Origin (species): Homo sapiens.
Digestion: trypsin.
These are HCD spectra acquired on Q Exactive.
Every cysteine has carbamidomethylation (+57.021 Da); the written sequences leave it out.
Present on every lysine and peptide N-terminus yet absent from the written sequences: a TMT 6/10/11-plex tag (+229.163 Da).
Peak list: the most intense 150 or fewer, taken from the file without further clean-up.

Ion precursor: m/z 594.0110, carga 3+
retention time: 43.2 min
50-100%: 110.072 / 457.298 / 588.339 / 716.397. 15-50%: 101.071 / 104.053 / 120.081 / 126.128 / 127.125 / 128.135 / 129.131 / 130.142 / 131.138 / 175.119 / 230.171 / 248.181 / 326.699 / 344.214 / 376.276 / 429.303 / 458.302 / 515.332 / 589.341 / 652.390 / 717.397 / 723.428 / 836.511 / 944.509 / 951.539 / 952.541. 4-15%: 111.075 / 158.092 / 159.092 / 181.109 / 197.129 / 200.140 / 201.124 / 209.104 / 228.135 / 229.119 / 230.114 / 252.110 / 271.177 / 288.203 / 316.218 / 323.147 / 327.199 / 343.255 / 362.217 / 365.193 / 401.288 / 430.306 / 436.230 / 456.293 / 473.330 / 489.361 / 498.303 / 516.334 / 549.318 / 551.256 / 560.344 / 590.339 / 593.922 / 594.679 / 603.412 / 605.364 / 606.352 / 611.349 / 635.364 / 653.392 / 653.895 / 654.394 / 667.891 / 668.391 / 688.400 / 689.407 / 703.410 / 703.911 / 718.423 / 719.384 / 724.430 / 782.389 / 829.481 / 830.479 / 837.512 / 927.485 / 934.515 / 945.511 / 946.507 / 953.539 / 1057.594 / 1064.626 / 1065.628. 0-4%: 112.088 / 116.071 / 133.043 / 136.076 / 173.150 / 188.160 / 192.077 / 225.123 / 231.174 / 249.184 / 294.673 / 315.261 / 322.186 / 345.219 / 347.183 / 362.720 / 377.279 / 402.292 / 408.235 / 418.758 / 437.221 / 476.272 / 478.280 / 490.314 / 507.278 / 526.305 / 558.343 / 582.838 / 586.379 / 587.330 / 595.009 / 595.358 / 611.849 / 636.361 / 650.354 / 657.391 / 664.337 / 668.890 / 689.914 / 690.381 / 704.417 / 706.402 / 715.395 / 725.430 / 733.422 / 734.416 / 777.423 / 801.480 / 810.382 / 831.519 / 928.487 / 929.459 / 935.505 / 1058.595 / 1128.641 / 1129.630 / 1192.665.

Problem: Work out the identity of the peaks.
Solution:
101.071	imm Q
104.053	imm M
110.072	imm H
111.075	imm H isotope
112.088	imm R-NH3
126.128	tag reporter
127.125	tag reporter
128.135	tag reporter
129.131	tag reporter
130.142	tag reporter
131.138	tag reporter
158.092	y1-NH3
175.119	y1
181.109	int AH-CO
200.140	int NI-CO
201.124	int LN(deam)-CO
209.104	int AH
228.135	int NI
229.119	int LN(deam)
230.171	tag ion
231.174	tag ion isotope
252.110	int HN
271.177	y2-NH3
288.203	y2
316.218	a1
322.186	int LAH
323.147	int AHN
326.699	y5++
327.199	y5++ isotope
344.214	b1
345.219	b1 isotope
362.217	y6++
362.720	y6++ isotope
365.193	int HNI
401.288	y3
402.292	y3 isotope
418.758	y7++
429.303	a2
430.306	a2 isotope
436.230	int LAHN
457.298	b2
458.302	b2 isotope
476.272	y8++
478.280	int HNIL
498.303	y4-NH3
515.332	y4
516.334	y4 isotope
560.344	a3
588.339	b3
589.341	b3 isotope
590.339	b3 2nd isotope
635.364	y5-NH3
652.390	y5
653.392	y5 isotope
654.394	y5 2nd isotope
688.400	a4
689.407	a4 isotope
706.402	y6-NH3
716.397	b4
717.397	b4 isotope
723.428	y6
724.430	y6 isotope
725.430	y6 2nd isotope
829.481	b5
830.479	b5 isotope
836.511	y7
837.512	y7 isotope
927.485	b6-NH3
928.487	b6-NH3 isotope
934.515	y8-NH3
944.509	b6
945.511	b6 isotope
946.507	b6 2nd isotope
951.539	y8
952.541	y8 isotope
953.539	y8 2nd isotope
1057.594	b7
1058.595	b7 isotope
1064.626	y9
1065.628	y9 isotope
1128.641	b8

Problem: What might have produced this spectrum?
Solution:
1. NLMQLN(deam)LAHNILR [high]

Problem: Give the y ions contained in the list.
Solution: y1, y2, y3, y4, y5, y6, y7, y8 and y9.

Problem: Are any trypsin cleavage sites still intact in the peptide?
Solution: No site was missed.

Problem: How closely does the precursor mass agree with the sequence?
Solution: Referenced to the computed m/z of 594.0082, the error is +4.7 ppm.